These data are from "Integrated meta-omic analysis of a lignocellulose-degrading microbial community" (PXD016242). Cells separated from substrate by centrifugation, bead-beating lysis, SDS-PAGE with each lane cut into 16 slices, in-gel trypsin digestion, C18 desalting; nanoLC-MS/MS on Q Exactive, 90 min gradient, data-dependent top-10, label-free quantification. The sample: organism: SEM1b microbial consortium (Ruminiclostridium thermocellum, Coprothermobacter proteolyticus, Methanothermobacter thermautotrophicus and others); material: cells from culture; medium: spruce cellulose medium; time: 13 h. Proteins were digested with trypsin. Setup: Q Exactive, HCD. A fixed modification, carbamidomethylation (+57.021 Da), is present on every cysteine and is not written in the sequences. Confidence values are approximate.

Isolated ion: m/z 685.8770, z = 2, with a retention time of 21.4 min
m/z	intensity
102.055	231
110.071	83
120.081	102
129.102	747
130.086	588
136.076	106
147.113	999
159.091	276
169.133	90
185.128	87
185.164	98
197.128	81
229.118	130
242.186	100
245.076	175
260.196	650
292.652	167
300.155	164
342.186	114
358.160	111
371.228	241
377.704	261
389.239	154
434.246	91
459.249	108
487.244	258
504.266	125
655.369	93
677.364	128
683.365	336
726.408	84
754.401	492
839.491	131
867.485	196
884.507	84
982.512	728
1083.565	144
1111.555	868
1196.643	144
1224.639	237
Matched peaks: 147.113 = y1; 260.196 = y2; 389.239 = y3; 504.266 = y4; 884.507 = y8; 487.244 = b4; 683.365 = b6; 342.186 = b6++; 754.401 = b7; 377.704 = b7++; 867.485 = b8; 434.246 = b8++; 982.512 = b9; 1111.555 = b10; 1224.639 = b11; 129.102 = y1-H2O; 130.086 = y1-NH3; 242.186 = y2-H2O; 371.228 = y3-H2O; 1196.643 = y11-H2O; 459.249 = a4; 655.369 = a6; 726.408 = a7; 839.491 = a8; 1083.565 = a10; 677.364 = precursor-NH3++; 169.133 = int(PV-CO); 185.128 = int(AL); 197.128 = int(PV); 229.118 = int(LD); 245.076 = int(DE); 300.155 = int(ALD); 358.160 = int(LDE); 102.055 = E immonium
Peptide call: RGCLPVALDELK
Confidence in the match: 99%
Error: +0.5 ppm
Explained intensity: 92%
Species: Acetivibrio thermocellus